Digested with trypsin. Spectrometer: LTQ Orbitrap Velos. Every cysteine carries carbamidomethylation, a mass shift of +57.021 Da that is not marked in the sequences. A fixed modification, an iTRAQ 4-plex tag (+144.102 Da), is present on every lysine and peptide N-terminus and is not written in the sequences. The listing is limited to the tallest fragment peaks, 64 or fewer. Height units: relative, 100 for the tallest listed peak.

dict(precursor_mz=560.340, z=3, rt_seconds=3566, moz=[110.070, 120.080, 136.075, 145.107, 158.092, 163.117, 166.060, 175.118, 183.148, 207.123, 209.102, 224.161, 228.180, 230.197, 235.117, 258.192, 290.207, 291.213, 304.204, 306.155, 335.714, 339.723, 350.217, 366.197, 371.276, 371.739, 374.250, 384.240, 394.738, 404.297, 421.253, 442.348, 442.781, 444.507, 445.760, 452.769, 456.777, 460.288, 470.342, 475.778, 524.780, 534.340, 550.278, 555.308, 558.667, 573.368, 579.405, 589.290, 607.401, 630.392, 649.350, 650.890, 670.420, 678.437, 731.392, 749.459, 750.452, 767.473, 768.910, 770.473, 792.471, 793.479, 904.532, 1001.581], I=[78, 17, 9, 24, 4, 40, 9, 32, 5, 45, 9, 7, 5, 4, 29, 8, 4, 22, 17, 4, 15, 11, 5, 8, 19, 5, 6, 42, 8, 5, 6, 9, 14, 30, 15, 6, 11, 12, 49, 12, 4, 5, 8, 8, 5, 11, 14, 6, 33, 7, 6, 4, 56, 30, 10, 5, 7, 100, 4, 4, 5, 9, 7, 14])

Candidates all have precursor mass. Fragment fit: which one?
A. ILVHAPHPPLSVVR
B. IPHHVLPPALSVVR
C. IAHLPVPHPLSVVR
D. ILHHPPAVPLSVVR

Best fit: A
Ion matches (b and y): 18 for A, 4 for B, 8 for C and 7 for D.

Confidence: 90%
Fragment assignments: H immonium = 110.07 | whole tag = 145.11 | y1-NH3 = 158.09 | y1 = 175.12 | int PH-CO = 207.12 | int HA = 209.10 | a1 = 230.20 | int PH = 235.12 | b1 = 258.19 | b4 2+ = 304.20 | int HAP = 306.16 | y6 2+ = 335.71 | b5 2+ = 339.72 | int LVH = 350.22 | b2 = 371.28 | y7 2+ = 384.24 | int LVHA = 421.25 | a3 = 442.35 | y8 2+ = 452.77 | b7 2+ = 456.78 | y4 = 460.29 | b3 = 470.34 | y5 = 573.37 | a4 = 579.41 | b4 = 607.40 | y6 = 670.42 | b5 = 678.44 | y7-H2O = 749.46 | y7-NH3 = 750.45 | y7 = 767.47 | y8 = 904.53 | y9 = 1001.58